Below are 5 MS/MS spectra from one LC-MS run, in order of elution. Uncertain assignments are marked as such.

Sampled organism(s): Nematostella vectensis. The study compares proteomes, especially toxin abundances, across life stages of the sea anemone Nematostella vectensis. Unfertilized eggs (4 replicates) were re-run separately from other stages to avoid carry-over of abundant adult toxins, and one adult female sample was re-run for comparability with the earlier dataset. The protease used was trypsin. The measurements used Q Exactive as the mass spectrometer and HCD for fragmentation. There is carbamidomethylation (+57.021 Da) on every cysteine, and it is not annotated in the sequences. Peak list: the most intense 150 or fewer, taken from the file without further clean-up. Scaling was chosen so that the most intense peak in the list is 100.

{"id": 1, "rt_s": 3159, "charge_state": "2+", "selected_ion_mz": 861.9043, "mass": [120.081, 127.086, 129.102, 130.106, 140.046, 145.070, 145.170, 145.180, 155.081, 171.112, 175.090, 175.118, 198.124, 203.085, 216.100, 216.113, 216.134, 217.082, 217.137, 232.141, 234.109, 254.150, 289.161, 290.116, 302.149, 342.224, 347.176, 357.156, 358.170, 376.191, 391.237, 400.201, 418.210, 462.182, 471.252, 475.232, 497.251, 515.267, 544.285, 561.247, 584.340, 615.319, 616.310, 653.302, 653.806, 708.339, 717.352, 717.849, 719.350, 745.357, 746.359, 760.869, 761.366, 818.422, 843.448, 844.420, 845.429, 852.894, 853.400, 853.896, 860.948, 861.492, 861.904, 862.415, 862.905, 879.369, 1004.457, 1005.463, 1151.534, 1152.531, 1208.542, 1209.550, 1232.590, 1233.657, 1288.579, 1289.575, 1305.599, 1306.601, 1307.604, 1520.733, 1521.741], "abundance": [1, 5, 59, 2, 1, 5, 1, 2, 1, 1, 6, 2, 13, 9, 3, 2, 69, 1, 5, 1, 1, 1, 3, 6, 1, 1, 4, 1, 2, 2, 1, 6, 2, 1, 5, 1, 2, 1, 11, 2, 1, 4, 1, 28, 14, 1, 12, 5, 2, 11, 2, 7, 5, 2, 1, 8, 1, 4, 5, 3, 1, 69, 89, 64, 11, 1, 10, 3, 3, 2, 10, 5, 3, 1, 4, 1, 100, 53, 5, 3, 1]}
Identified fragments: no ion series assigned
Candidate peptides: unidentified
Observed mass: 1721.794 Da

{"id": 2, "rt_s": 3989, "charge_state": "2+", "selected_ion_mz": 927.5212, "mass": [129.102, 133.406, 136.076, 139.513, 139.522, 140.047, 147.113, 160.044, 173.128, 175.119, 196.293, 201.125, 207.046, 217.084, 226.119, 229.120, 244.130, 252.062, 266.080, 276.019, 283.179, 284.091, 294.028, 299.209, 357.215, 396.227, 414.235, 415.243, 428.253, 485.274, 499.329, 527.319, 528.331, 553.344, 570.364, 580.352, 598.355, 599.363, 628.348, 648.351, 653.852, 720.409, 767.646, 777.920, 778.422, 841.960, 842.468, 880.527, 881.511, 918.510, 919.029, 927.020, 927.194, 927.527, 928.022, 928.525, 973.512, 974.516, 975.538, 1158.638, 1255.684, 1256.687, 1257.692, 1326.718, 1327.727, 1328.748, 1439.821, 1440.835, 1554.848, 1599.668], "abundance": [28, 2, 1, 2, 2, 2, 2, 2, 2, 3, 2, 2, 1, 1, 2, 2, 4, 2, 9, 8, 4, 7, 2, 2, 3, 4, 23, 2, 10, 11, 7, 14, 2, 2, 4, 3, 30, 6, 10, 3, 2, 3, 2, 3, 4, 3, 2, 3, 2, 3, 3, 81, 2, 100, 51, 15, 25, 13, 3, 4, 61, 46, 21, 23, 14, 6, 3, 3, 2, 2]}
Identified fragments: 175.119 (y1+), 201.125 (DI-CO internal), 226.119 (APG internal), 229.120 (DI internal), 244.130 (KD internal), 283.179 (PGK internal), 299.209 (b3+), 357.215 (LKD internal), 396.227 (b4-H2O+), 414.235 (b4+), 428.253 (KDIA internal), 527.319 (b5+), 570.364 (a6+), 580.352 (b6-H2O+), 598.355 (b6+), 599.363 (b6+ M+1), 628.348 (y11++), 648.351 (y5+), 720.409 (y13++), 777.920 (y14++), 778.422 (y14++ M+1), 841.960 (y15++), 842.468 (y15++ M+1), 880.527 (b9+), 918.510 (p-NH3++), 927.020 (p++), 927.527 (p++ M+1), 928.022 (p++ M+2), 928.525 (p++ M+3), 973.512 (y8+), 974.516 (y8+ M+1), 1158.638 (y10+), 1255.684 (y11+), 1256.687 (y11+ M+1), 1257.692 (y11+ M+2), 1326.718 (y12+), 1327.727 (y12+ M+1), 1439.821 (y13+), 1440.835 (y13+ M+1), 1554.848 (y14+)
Candidate peptides:
1. GLKDIAPGKPVECVITR isolated at M+1, probability 99%
Matched intensity: 83% | Bond coverage: 9 of 16 | Observed mass: 1853.028 Da (M+1 peak)

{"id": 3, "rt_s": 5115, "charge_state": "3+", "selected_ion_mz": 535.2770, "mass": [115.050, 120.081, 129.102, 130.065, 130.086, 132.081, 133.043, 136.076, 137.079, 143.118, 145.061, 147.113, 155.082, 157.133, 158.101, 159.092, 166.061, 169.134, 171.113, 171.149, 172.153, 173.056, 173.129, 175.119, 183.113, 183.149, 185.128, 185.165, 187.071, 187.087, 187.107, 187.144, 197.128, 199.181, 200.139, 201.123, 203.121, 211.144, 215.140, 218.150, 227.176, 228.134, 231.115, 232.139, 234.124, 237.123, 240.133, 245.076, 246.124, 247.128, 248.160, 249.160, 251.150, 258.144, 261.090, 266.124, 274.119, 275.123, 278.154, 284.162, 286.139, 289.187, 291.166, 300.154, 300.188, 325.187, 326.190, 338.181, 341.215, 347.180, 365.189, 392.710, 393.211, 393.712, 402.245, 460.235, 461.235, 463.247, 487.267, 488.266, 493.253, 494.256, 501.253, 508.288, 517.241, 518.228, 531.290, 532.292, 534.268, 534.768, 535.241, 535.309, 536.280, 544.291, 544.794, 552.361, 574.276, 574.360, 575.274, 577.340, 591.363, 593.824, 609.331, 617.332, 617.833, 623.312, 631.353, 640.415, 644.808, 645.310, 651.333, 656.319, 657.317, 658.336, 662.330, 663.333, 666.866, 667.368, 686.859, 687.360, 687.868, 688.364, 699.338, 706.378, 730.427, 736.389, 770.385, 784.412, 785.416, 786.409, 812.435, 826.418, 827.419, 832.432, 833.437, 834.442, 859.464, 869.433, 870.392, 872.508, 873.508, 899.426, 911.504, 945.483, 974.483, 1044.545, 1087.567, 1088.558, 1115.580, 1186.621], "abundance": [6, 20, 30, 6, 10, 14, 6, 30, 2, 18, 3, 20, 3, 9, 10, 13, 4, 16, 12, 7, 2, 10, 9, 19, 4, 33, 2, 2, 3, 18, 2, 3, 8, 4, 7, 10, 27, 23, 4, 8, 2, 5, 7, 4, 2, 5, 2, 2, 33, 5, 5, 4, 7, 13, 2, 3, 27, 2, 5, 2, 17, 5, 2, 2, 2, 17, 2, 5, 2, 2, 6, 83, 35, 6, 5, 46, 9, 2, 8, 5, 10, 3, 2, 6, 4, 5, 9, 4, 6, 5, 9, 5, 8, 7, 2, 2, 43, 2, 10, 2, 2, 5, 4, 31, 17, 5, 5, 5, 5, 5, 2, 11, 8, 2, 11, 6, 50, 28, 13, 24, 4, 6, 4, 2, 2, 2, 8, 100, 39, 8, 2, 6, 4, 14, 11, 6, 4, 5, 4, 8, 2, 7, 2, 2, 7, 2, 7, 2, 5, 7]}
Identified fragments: 175.119 (y1+), 203.121 (a2+), 231.115 (b2+), 544.291 (y9++), 544.794 (y9++ M+1), 593.824 (y10++), 631.353 (y5+), 651.333 (y11++), 686.859 (y12++), 687.360 (y12++ M+1), 730.427 (y6+), 736.389 (y13++), 859.464 (y7+), 974.483 (y8+), 1087.567 (y9+), 1186.621 (y10+)
Candidate peptides:
1. MVADVLDEVQKAER isolated at M+1, probability 90%
Matched intensity: 9% | Bond coverage: 10 of 13 | Observed mass: 1602.809 Da (M+1 peak)

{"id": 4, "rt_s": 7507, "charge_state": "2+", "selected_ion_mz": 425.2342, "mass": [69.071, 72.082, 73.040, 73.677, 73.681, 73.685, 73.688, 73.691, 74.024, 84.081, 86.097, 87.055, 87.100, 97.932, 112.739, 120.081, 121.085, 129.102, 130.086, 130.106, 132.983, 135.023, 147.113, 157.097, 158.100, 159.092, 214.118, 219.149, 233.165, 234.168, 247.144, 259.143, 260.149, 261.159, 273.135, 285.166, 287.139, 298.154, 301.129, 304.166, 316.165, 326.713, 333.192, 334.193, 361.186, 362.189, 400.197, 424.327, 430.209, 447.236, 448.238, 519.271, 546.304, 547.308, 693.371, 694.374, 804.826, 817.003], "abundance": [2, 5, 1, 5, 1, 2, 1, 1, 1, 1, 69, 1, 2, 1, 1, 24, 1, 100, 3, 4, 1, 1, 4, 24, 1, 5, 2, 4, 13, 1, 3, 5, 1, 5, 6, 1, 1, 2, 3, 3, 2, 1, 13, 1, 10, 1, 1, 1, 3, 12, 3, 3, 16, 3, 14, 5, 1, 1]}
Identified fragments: 84.081 (immonium K-NH3), 87.055 (immonium N), 129.102 (y1-H2O+), 130.086 (y1-NH3+), 130.106 (y1-H2O+ M+1), 147.113 (y1+), 261.159 (y2+), 546.304 (y4+), 547.308 (y4+ M+1)
Candidate peptides:
1. KSSRENK isolated at M+1, probability 50%
Observed mass: 848.454 Da (M+1 peak)

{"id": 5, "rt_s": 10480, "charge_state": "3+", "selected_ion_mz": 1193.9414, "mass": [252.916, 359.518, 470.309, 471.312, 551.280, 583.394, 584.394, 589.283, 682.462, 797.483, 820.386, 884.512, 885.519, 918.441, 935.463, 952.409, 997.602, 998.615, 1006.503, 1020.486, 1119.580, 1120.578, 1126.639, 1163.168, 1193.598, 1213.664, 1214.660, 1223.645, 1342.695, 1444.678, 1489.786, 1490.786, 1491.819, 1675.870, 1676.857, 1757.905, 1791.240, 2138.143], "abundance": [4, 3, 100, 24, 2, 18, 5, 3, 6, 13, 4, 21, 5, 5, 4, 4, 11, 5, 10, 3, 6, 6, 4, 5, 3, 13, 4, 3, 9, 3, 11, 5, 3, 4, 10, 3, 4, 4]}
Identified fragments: 470.309 (y4+), 471.312 (y4+ M+1), 583.394 (y5+), 584.394 (y5+ M+1), 682.462 (y6+), 797.483 (y7+), 884.512 (y8+), 885.519 (y8+ M+1), 918.441 (b8-NH3+), 935.463 (b8+), 997.602 (y9+), 1006.503 (b9+), 1119.580 (b10+), 1120.578 (b10+ M+1), 1126.639 (y10+), 1213.664 (y11+), 1214.660 (y11+ M+1), 1342.695 (y12+), 1489.786 (y13+), 1490.786 (y13+ M+1), 1675.870 (y15+)
Candidate peptides:
1. LTNAYCLVAIGATENFYSVFESELSDVIPVVR isolated at M+3, probability 85%
Matched intensity: 81% | Bond coverage: 14 of 31 | Observed mass: 3578.802 Da (M+3 peak)